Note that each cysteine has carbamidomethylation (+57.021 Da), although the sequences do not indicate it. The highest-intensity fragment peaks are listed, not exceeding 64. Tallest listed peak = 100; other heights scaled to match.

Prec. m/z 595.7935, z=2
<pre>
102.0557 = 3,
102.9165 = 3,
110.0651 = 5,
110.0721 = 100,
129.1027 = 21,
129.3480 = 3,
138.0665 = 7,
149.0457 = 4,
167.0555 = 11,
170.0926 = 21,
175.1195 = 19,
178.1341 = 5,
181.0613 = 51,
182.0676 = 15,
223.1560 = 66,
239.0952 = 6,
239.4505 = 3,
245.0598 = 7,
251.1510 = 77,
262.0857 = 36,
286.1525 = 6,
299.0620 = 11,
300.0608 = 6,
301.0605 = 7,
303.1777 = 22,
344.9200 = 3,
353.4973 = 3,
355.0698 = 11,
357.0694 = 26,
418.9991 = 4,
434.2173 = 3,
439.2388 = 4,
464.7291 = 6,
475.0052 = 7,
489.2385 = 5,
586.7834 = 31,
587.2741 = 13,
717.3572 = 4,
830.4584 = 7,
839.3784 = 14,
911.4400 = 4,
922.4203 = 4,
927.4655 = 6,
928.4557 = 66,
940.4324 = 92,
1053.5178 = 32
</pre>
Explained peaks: 175.1195 is y1, 303.1777 is y2, 434.2173 is y3, 839.3784 is y6, 940.4324 is y7, 1053.5178 is y8, 251.1510 is b2, 286.1525 is y2-NH3, 922.4203 is y7-H2O, 223.1560 is a2, 586.7834 is p-H2O++, 587.2741 is p-NH3++, 110.0721 is imm(H)
Possible identities:
- HLTNQYMQR (confidence 0.99)
Modifications: none; Molecular formula: C50H79N17O15S; Calculated mass: 1189.5662 Da; Matched intensity: 56%; Bonds covered: 6 of 8; Measured neutral mass: 1189.572 Da

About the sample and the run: Origin (species): Homo sapiens. Sample details: strain: HUVEC; material: endothelial cell lysate immunoprecipitate; treatment: untreated; time: 0 min; extract: control IP (mouse IgG); method: nanoLC-MS/MS Q Exactive, label-free DDA. Fragmentation = HCD.